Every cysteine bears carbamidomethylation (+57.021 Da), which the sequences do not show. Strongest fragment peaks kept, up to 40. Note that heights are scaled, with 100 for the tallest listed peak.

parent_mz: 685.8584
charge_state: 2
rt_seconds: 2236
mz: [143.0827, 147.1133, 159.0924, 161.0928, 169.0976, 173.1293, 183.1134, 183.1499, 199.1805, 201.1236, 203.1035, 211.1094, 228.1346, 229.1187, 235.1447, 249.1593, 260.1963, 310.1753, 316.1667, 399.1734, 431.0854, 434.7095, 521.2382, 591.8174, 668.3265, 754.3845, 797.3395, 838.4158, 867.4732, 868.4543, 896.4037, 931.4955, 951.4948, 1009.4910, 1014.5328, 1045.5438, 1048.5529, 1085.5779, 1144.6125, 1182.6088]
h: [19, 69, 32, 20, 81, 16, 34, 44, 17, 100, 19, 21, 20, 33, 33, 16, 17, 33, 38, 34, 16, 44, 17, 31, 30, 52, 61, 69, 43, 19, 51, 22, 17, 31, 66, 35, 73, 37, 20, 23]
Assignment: STPAFLYEMALK
Probability correct: 0.99
Not ruled out: none
Precursor error: +5.2 ppm
Share of listed intensity explained: 27%
Bond coverage: 7 of 11
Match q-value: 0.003
Termini: one end was not made by the enzyme
Stretches of unproven order: S1-T2, Y7-A10
Annotated peaks: y1+ at 147.11; a2+ at 161.09; y2+ at 260.20; internal-PAF at 316.17; y10++ at 591.82; y6+ at 754.38; y7+ at 867.47; y8+ at 1014.53; y9+ at 1085.58; y10+ at 1182.61

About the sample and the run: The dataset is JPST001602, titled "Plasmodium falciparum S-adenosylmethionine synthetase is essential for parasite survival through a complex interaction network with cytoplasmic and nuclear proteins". The sample: organism: Plasmodium falciparum; strain: NF54; extract: streptavidin pull-down of biotinylated proteins; method: nanoLC-MS/MS Orbitrap Exploris 480 DDA positive mode. Proteolytic enzyme: trypsin. These are HCD spectra.